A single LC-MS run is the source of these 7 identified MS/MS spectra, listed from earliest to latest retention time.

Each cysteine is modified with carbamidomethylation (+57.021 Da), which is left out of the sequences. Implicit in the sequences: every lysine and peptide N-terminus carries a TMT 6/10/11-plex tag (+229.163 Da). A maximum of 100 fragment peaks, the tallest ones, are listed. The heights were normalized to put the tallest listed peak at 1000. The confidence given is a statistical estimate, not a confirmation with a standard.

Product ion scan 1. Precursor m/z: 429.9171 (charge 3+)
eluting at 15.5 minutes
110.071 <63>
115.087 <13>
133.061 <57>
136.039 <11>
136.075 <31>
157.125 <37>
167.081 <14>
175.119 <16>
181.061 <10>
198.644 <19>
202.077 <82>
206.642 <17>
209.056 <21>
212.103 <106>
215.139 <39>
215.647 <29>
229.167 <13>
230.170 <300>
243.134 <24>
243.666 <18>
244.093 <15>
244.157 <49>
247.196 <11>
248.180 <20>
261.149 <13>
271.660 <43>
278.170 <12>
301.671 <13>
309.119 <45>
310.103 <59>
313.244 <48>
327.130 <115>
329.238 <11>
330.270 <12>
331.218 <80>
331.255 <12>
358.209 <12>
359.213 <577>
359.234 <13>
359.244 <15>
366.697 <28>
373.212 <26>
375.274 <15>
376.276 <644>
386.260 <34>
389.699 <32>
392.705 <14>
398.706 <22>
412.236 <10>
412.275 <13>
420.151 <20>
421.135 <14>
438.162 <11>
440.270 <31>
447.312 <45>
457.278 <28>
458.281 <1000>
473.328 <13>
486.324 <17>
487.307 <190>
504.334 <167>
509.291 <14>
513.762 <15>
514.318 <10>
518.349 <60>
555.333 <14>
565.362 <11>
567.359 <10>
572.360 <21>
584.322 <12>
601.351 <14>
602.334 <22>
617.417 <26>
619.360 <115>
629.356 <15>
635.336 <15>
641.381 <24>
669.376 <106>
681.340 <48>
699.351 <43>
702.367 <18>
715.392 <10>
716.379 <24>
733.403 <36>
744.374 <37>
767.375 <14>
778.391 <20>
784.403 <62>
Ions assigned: 458.281 b2+, 376.276 y1+, 359.213 b1+, 230.170 intact tag, 487.307 y2-NH3+, 504.334 y2+, 327.130 PND internal, 619.360 y3+, 669.376 b4+, 212.103 PN internal, 331.218 a1+, 784.403 b5+, 244.157 y2-NH3++, 733.403 y4+, 440.270 b2-H2O+, 716.379 y4-NH3+, 641.381 a4+, 602.334 y3-NH3+, 486.324 y2-H2O+, 244.093 DQ internal, 601.351 y3-H2O+, 555.333 b3+, 767.375 b5-NH3+, 301.671 y3-NH3++, 715.392 y4-H2O+
Call: EVPNDQK 90%
Share of listed intensity explained: 71% | Neutral mass: 1286.729 Da | Stretches of unproven order: none

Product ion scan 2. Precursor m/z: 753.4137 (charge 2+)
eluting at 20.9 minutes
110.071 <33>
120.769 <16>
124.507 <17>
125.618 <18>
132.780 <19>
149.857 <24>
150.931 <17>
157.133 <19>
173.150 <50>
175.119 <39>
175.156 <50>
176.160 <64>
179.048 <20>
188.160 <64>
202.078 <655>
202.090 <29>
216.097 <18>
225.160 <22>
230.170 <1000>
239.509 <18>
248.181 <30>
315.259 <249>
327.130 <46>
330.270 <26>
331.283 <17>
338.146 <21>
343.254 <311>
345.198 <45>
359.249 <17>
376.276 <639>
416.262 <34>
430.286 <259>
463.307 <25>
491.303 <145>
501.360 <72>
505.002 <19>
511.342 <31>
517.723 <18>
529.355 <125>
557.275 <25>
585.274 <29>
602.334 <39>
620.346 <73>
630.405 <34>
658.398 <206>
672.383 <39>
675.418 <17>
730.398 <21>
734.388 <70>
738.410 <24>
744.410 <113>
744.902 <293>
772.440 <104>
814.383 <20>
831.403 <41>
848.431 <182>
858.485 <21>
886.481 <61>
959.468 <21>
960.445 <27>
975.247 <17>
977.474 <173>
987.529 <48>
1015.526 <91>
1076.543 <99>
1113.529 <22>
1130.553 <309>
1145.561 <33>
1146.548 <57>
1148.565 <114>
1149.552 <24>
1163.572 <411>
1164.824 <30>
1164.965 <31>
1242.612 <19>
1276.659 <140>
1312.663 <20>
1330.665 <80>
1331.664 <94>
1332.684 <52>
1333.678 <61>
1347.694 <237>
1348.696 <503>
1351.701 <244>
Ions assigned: 230.170 intact tag, 376.276 y1+, 1163.572 y8+, 343.254 b1+, 1130.553 b8+, 744.902 parent-NH3++, 430.286 b2+, 315.259 a1+, 658.398 b4+, 848.431 y5+, 977.474 y6+, 491.303 y2+, 529.355 b3+, 744.410 parent-H2O++, 772.440 b5+, 1076.543 y7+, 1015.526 b7+, 620.346 y3+, 501.360 a3+, 734.388 y4+, 886.481 b6+, 1146.548 y8-NH3+, 987.529 a7+, 831.403 y5-NH3+, 602.334 y3-H2O+, 630.405 a4+, 1145.561 y8-H2O+, 511.342 b3-H2O+, 960.445 y6-NH3+, 1113.529 b8-NH3+, 858.485 a6+, 959.468 y6-H2O+, 359.249 y1-NH3+
Call: ISVENNEDK 99%
Share of listed intensity explained: 62% | Neutral mass: 1504.813 Da | Stretches of unproven order: none

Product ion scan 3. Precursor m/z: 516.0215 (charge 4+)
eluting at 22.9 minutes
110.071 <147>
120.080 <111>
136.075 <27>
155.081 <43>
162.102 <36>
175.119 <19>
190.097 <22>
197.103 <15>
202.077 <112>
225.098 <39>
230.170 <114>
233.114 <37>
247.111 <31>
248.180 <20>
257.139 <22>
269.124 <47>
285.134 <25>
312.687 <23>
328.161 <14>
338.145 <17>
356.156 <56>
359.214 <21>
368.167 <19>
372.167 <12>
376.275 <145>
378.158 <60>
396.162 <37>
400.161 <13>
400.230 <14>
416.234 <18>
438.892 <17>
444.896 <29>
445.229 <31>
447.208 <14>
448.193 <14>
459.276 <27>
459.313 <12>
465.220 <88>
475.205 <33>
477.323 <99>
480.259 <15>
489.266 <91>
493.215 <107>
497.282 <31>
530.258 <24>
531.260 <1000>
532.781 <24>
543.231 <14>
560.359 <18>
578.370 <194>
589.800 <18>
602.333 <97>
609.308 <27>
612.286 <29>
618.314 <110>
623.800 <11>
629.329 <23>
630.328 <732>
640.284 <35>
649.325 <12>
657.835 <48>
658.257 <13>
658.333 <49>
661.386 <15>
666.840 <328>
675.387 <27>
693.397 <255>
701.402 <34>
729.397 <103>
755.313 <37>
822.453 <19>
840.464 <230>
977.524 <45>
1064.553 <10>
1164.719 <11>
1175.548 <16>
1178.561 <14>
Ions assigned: 531.260 b3+, 630.328 b4+, 666.840 y10++, 693.397 y4+, 840.464 y5+, 578.370 y3+, 110.071 immonium H, 376.275 y1+, 230.170 intact tag, 120.080 immonium F, 618.314 y9++, 493.215 PGNSH internal, 729.397 b5+, 477.323 y2+, 602.333 a4+, 489.266 y6++, 356.156 PGNS internal, 658.333 y10-NH3++, 657.835 y10-H2O++, 269.124 PGN internal, 977.524 y6+, 155.081 PG internal, 225.098 SH internal, 396.162 GNSH internal, 640.284 PGNSHF internal, 701.402 a5+, 445.229 y10+++ M+1, 444.896 y10+++, 675.387 y4-H2O+, 609.308 y9-H2O++, 285.134 HF internal, 532.781 y7++, 257.139 HF-CO internal, 359.214 b1+, 822.453 y5-H2O+, 416.234 b2+, 560.359 y3-H2O+, 589.800 y8++, 197.103 SH-CO internal, 480.259 y6-H2O++, 400.161 HFD internal, 372.167 SHF internal, 459.313 y2-H2O+, 1064.553 y7+
Call: EGDVVPGNSHFDTTK 99%
Share of listed intensity explained: 84% | Neutral mass: 2060.057 Da | Stretches of unproven order: none

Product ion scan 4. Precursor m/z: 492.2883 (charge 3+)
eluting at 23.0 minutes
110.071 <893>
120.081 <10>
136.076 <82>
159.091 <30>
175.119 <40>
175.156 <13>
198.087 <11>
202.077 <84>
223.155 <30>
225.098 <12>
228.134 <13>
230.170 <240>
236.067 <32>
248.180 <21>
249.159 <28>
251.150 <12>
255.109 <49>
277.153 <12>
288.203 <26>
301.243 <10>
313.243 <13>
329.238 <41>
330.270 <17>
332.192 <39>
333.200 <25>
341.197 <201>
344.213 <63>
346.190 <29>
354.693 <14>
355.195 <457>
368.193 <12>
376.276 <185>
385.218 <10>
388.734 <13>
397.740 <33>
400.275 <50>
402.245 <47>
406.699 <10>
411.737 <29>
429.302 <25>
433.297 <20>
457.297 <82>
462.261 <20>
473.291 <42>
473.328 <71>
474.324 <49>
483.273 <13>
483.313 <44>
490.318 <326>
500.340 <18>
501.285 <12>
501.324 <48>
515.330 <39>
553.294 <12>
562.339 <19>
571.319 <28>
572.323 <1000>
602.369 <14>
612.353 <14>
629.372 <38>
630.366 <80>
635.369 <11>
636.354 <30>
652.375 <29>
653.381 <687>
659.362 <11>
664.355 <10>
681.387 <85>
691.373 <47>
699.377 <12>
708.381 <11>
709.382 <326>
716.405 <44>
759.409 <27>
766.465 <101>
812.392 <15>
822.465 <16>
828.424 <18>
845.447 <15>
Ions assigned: 572.323 b3+, 110.071 immonium H, 653.381 y3+, 355.195 b4++, 490.318 y2+, 709.382 b4+, 230.170 intact tag, 376.276 y1+, 766.465 y4+, 681.387 a4+, 136.076 immonium Y, 457.297 b2+, 344.213 b1+, 691.373 b4-H2O+, 473.291 y2-NH3+, 223.155 HI-CO internal, 636.354 y3-NH3+, 411.737 b5++, 346.190 b4-H2O++, 249.159 IY-CO internal, 429.302 a2+, 822.465 b5+, 251.150 HI internal, 277.153 IY internal, 635.369 y3-H2O+
Call: NLDHIYNK 90%
Share of listed intensity explained: 75% | Neutral mass: 1473.843 Da | Stretches of unproven order: none

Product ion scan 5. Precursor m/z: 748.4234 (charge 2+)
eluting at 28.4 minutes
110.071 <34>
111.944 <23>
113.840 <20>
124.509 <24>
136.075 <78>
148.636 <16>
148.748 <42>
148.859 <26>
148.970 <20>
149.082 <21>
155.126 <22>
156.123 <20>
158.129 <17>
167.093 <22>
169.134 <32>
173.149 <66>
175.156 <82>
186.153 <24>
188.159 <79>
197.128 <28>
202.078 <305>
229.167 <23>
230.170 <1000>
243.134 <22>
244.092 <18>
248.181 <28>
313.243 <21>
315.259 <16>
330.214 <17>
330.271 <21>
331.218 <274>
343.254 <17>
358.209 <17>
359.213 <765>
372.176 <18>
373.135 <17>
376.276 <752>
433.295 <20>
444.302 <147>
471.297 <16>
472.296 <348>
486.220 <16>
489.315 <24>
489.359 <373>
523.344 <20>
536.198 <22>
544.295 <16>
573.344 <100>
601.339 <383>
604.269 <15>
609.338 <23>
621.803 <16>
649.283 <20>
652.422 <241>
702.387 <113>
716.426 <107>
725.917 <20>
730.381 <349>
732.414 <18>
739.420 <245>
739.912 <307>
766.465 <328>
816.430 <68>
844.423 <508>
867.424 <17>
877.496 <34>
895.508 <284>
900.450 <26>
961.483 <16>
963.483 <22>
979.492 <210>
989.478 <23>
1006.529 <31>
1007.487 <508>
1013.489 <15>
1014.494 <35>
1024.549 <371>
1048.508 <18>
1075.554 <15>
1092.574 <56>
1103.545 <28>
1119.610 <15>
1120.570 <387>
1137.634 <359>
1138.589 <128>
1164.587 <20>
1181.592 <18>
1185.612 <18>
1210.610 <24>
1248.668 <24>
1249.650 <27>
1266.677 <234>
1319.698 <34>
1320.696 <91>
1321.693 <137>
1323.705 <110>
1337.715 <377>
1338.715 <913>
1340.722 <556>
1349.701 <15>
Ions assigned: 230.170 intact tag, 359.213 b1+, 376.276 y1+, 844.423 b5+, 1007.487 b6+, 1120.570 b7+, 601.339 b3+, 489.359 y2+, 1024.549 y6+, 1137.634 y7+, 730.381 b4+, 472.296 b2+, 766.465 y4+, 739.912 parent-NH3++, 895.508 y5+, 331.218 a1+, 739.420 parent-H2O++, 652.422 y3+, 979.492 a6+, 444.302 a2+, 702.387 a4+, 573.344 a3+, 136.075 immonium Y, 816.430 a5+, 1092.574 a7+, 877.496 y5-H2O+, 1103.545 b7-NH3+, 989.478 b6-H2O+, 536.198 EENY internal, 243.134 IE internal, 372.176 IEE internal, 244.092 EN internal, 373.135 EEN internal, 486.220 IEEN internal
Call: EIEENYLK 98%
Share of listed intensity explained: 67% | Neutral mass: 1494.832 Da | Stretches of unproven order: none

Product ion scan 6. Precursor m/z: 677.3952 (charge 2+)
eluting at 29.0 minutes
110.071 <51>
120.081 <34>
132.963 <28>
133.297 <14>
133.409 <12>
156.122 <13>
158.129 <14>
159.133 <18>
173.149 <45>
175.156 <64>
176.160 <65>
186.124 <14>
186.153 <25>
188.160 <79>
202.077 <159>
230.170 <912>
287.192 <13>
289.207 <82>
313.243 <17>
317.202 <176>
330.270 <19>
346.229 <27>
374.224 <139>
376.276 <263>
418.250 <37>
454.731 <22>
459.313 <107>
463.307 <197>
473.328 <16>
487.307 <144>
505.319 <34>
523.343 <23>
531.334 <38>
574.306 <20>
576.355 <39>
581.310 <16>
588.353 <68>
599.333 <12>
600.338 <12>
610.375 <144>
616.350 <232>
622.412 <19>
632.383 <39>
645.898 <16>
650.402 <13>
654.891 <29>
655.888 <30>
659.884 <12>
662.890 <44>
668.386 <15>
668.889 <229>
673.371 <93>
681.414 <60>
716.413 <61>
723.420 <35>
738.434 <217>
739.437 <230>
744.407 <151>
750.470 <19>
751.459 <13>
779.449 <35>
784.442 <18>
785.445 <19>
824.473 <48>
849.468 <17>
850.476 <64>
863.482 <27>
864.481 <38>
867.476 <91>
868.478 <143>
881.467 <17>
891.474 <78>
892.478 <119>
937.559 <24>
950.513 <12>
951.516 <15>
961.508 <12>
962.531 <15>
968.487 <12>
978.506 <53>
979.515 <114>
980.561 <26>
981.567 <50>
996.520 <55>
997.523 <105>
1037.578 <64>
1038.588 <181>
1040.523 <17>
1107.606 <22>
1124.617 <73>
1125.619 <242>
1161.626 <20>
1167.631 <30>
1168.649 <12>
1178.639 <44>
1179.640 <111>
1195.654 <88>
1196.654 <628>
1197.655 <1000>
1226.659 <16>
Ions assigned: 230.170 intact tag, 376.276 y1+, 616.350 b4+, 738.434 y5+, 463.307 y2+, 317.202 b1+, 744.407 b6+, 610.375 y3+, 487.307 b3+, 374.224 b2+, 459.313 a3+, 673.371 b5+, 867.476 y6+, 289.207 a1+, 891.474 b7+, 588.353 a4+, 1037.578 y8+, 716.413 a6+, 681.414 y4+, 978.506 b8+, 120.081 immonium F, 863.482 a7+, 346.229 a2+, 980.561 y7+, 849.468 y6-H2O+, 668.386 parent-H2O++, 950.513 a8+
Call: SGLEGAFSK 98%
Share of listed intensity explained: 41% | Neutral mass: 1352.776 Da | Stretches of unproven order: none

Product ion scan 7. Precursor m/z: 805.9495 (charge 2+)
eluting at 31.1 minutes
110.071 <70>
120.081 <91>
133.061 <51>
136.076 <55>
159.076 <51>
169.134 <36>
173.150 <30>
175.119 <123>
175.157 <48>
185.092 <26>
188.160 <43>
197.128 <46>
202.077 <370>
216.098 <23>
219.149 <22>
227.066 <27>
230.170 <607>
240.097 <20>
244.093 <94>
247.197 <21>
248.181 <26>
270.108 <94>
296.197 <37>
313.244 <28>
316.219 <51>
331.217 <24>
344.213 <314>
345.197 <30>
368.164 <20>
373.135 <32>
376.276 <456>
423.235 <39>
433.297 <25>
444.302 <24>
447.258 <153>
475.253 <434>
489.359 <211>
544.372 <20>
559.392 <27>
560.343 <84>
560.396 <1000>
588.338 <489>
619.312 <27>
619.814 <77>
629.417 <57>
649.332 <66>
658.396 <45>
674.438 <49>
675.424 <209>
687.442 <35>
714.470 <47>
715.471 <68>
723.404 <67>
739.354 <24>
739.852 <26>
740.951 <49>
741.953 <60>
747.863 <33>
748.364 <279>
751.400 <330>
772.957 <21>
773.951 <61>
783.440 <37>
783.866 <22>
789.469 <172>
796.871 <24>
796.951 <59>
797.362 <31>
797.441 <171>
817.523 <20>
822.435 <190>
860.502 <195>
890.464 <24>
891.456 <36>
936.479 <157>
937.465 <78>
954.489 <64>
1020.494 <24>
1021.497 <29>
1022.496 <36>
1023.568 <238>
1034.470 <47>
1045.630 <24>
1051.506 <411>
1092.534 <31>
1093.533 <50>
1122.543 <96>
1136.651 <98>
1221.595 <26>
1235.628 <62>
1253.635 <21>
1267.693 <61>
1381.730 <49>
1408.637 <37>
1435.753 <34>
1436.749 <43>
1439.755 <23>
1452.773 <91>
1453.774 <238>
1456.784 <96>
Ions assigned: 560.396 y3+, 230.170 intact tag, 588.338 b3+, 376.276 y1+, 475.253 b2+, 1051.506 b7+, 751.400 b4+, 344.213 b1+, 1023.568 y7+, 489.359 y2+, 675.424 y4+, 860.502 y6+, 822.435 b5+, 789.469 y5+, 797.441 parent-NH3++, 936.479 b6+, 447.258 a2+, 1136.651 y8+, 1122.543 b8+, 560.343 a3+, 723.404 a4+, 1235.628 b9+, 1267.693 y9+, 796.951 parent-H2O++, 136.076 immonium Y, 316.219 a1+, 658.396 y4-NH3+
Call: NMLYANDALK 99%
Share of listed intensity explained: 63% | Neutral mass: 1609.884 Da | Stretches of unproven order: none

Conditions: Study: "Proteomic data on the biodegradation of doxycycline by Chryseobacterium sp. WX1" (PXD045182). The sample derives from Chryseobacterium sp. P567. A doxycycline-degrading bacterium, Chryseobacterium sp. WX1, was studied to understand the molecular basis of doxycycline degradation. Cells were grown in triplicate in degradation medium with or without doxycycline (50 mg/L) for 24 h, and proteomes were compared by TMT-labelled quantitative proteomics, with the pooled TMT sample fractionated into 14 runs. Conditions of this sample: strain: WX1; material: cells; time: 24 h; medium: doxycycline degradation medium. Proteolytic enzyme: trypsin. Mass spectrometer Orbitrap Exploris 480, fragmentation HCD.